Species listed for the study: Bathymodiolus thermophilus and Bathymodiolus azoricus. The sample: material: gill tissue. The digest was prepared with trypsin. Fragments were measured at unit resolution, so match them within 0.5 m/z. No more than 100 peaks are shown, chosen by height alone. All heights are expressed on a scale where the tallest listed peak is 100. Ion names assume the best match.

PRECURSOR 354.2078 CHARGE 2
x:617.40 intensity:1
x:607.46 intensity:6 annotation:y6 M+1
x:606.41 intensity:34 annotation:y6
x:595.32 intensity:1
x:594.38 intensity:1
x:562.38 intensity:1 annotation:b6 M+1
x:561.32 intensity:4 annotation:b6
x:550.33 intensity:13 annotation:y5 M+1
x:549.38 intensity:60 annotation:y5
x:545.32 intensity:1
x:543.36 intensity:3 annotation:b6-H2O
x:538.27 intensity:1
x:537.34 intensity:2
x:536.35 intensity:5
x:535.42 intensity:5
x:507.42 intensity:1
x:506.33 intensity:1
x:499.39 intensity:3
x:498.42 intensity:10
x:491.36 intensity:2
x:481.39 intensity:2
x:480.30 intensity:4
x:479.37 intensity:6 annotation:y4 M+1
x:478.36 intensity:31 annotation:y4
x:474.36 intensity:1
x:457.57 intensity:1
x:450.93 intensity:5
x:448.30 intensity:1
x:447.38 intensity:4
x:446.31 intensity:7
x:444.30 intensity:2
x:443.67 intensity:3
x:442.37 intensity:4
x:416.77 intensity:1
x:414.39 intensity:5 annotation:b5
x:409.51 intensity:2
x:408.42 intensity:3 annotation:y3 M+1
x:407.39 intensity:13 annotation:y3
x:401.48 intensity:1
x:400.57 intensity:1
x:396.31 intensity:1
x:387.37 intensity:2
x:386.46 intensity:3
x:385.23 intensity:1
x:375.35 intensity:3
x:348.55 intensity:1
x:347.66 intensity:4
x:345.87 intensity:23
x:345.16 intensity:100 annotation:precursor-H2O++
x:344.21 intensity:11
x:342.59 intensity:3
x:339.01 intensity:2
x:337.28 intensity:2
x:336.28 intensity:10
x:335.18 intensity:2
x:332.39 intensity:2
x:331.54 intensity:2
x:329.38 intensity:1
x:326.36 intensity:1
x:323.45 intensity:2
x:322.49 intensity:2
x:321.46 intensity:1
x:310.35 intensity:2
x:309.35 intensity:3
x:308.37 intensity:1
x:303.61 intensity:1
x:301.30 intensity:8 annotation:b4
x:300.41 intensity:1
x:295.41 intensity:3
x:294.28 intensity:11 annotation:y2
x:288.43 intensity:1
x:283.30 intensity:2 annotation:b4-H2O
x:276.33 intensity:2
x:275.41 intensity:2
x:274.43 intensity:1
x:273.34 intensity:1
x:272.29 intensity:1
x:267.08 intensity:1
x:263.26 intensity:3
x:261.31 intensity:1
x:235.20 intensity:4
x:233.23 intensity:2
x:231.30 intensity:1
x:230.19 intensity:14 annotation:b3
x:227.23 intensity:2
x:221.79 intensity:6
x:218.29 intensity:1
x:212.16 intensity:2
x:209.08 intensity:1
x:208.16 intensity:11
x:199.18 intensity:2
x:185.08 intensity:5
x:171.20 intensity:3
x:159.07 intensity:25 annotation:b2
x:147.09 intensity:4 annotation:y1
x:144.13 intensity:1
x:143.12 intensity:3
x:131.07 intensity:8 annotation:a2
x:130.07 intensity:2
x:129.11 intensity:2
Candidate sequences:
  TGAAIFK [0.99]
Modifications: none | Precursor error: -0.5 ppm | Matched intensity: 61% | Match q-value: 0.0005 | Precursor neutral mass: 706.401 Da